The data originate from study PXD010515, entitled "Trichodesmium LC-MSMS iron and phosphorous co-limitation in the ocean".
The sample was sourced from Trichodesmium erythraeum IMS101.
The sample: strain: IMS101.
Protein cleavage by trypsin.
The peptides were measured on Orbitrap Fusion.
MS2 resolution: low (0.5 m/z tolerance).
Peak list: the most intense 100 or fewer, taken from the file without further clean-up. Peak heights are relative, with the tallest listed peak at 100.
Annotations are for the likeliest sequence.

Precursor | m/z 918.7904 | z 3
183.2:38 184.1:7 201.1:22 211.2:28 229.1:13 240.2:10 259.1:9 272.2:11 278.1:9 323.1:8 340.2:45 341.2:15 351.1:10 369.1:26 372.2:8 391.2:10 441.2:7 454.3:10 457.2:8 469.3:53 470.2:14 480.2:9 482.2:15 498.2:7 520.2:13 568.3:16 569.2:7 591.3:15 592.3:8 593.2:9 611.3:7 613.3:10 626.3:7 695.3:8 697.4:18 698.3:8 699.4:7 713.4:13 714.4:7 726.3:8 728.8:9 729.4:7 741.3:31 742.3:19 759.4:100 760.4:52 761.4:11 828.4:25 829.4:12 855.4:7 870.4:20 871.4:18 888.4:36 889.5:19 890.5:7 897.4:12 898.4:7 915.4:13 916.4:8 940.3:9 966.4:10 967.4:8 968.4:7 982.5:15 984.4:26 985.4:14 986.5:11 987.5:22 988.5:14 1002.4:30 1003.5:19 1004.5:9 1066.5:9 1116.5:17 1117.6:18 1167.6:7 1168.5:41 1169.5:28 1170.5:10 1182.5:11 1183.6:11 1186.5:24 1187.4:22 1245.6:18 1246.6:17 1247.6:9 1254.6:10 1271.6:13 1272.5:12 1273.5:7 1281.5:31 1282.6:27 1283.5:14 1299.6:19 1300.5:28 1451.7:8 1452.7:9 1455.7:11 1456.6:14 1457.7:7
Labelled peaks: y2 +MK at 278.1, y3 +I at 391.2, y4 +E at 520.2, y5 +A at 591.3, y7 +PA at 759.4, y8 +E at 888.4, y9 +V at 987.5, y10 +E at 1116.5, y11 +E at 1245.6, y13 +PL at 1455.7, y13^2+ at 728.8, b2 +DL at 229.1, b4 +LD at 457.2, b6 +FH at 741.3, b8 +SS at 915.4, b9 +S at 1002.4, b11 +PS at 1186.5, b12 +I at 1299.6, b22^2+ at 1182.5, y8-H2O at 870.4, b8-H2O at 897.4, b9-H2O at 984.4, b11-H2O at 1168.5, b12-H2O at 1281.5, a2 at 201.1, a6 at 713.4, b7 or y15^2+ at 828.4, y7 M+1 at 760.4, y8 M+1 at 889.5, b8-H2O M+1 at 898.4, b8 M+1 at 916.4, b9-H2O M+1 at 985.4, y9 M+1 at 988.5, b9 M+1 at 1003.5, b11-H2O M+1 at 1169.5, b11 M+1 at 1187.4, y11 M+1 at 1246.6, b12-H2O M+1 at 1282.6
Candidate: DLLDFHSSSPSIPLEEVEPAAEIMK - 99%
Chemical formula: C122H192N28O42S; Calculated monoisotopic mass: 2753.3470 Da; Share of listed intensity explained: 51%; Bonds covered: 16 of 24; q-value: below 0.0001; Protein: glutamate synthase (ferredoxin) (Tery_0466, Q119A1); Organism: Trichodesmium erythraeum; Precursor neutral mass: 2753.349 Da; Order not fixed by the main ion series: D1-L2, L3-D4, F5-H6, P10-S11, P13-L14, P19-A20, M24-K25